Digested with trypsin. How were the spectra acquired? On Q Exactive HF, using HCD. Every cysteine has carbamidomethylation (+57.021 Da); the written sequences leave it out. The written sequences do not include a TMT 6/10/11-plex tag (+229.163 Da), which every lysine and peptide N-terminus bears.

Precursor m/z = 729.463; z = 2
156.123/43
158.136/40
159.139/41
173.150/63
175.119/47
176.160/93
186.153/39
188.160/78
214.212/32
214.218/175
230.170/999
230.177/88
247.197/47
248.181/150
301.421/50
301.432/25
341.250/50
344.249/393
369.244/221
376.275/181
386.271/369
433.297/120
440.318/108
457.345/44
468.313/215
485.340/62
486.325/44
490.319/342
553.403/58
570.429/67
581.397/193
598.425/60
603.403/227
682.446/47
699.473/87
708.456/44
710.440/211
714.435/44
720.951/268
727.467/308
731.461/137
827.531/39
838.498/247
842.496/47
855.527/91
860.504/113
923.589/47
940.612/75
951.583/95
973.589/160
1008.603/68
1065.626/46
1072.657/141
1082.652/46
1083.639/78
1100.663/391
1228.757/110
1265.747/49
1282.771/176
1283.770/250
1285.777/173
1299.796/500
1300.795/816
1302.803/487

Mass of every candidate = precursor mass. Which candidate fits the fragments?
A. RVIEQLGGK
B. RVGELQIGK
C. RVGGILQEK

Answer: A (RVIEQLGGK). b and y ion matches: 14 for A, 7 for B and 6 for C.

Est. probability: 0.99
Identified fragments: 230.170 (tag ion) | 376.275 (y_1) | 386.271 (b_1) | 433.297 (y_2) | 457.345 (a_2) | 468.313 (b_2-NH3) | 485.340 (b_2) | 490.319 (y_3) | 570.429 (a_3) | 581.397 (b_3-NH3) | 598.425 (b_3) | 603.403 (y_4) | 699.473 (a_4) | 710.440 (b_4-NH3) | 714.435 (y_5-NH3) | 720.951 (parent-NH3²⁺) | 727.467 (b_4) | 731.461 (y_5) | 827.531 (a_5) | 838.498 (b_5-NH3) | 842.496 (y_6-H2O) | 855.527 (b_5) | 860.504 (y_6) | 951.583 (b_6-NH3) | 973.589 (y_7) | 1008.603 (b_7-NH3) | 1065.626 (b_8-NH3) | 1072.657 (y_8) | 1082.652 (b_8)